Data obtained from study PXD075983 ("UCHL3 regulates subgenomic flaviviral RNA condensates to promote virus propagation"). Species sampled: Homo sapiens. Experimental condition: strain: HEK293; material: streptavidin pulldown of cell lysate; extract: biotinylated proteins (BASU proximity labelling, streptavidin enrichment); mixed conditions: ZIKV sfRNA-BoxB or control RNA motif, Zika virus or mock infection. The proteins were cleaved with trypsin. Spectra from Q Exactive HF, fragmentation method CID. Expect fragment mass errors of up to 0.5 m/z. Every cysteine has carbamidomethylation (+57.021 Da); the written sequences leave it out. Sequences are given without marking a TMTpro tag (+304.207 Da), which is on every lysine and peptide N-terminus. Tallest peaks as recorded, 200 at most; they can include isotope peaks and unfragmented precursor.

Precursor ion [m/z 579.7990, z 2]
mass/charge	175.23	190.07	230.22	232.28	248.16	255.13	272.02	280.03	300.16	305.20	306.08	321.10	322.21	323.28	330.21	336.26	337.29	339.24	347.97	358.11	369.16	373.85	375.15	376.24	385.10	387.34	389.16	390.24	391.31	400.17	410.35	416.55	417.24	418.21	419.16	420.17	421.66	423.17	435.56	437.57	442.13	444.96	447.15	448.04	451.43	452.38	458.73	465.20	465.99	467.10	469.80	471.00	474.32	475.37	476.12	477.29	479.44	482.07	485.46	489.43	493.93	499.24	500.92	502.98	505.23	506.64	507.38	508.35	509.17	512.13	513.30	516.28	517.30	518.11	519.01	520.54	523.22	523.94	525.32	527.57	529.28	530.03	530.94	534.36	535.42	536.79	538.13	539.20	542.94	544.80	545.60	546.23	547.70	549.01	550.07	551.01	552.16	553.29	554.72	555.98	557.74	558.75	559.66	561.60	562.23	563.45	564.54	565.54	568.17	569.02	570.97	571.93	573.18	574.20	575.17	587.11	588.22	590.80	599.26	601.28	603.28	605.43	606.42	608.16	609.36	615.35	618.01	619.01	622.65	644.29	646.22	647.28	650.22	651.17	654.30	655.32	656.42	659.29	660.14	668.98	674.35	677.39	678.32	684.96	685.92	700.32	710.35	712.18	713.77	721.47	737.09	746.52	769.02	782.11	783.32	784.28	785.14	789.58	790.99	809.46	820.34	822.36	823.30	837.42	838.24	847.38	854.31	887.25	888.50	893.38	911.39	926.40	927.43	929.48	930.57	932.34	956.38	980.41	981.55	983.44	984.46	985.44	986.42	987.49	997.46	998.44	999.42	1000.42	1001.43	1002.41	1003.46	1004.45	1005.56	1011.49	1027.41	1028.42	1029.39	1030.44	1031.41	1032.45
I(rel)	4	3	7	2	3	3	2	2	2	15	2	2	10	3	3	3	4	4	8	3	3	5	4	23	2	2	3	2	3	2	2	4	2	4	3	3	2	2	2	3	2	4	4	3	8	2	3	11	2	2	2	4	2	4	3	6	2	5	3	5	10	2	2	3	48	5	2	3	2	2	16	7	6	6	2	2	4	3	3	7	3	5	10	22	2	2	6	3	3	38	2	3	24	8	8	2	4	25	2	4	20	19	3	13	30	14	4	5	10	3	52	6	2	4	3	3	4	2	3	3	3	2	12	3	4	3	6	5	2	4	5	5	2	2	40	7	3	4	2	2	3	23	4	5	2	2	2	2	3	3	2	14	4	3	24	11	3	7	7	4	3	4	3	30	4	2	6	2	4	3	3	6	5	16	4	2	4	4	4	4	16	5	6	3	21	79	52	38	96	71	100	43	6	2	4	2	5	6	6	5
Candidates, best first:
  AETACFR [0.99]
Elemental formula: C43[13C]7H80N12[15N]2O15S
Intensity explained: 22%
Backbone bonds with an ion: 6 of 6
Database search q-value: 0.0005
Fragment matches:
570.97  parent-18^2+
505.23  b2
654.30  y5
837.42  b5
553.29  y4
783.32  y6
677.39  b4
376.24  b1
984.46  b6
305.20  y2-17
606.42  b3
465.20  y3-17
784.28  y6 isotope
322.21  y2
655.32  y5 isotope
477.29  a2
985.44  b6 isotope
838.24  b5 isotope
678.32  b4 isotope